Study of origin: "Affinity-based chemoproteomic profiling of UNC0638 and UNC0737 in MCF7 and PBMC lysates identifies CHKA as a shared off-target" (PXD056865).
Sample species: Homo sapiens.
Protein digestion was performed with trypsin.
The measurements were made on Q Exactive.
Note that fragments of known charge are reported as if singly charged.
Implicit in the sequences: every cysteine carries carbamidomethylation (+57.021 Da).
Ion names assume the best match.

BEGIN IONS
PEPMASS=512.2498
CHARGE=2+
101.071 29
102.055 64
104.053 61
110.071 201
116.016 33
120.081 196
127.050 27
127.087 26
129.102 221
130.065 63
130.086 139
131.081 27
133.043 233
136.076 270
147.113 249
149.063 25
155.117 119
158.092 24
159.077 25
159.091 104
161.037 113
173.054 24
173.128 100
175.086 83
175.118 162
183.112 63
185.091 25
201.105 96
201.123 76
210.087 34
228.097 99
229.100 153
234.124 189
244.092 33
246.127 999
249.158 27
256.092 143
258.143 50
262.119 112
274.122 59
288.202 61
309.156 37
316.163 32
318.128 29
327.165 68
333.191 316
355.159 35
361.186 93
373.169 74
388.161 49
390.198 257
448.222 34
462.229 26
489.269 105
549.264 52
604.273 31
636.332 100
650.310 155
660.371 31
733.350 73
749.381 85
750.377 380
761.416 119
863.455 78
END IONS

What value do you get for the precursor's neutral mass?
Mass (neutral) 1022.485 Da, computed as (m/z − 1.00728) × 2.

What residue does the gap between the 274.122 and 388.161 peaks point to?
Between the peaks lies a gap of 114.039, matching asparagine (N), for which the residue mass is 114.043.

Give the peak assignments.
  102.055 imm E
  120.081 imm F
  129.102 y1-18
  130.086 y1-17
  133.043 a1
  147.113 y1
  234.124 int NF-28
  244.092 int NE
  246.127 a2
  258.143 y2-18
  262.119 int NF
  274.122 b2
  361.186 int NFV
  373.169 y3-17
  388.161 b3
  390.198 y3
  489.269 y4
  636.332 y5
  733.350 y6-17
  750.377 y6
  863.455 y7

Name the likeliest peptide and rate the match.
CINFVNEK
Confidence in the match: confident
Could also be: none close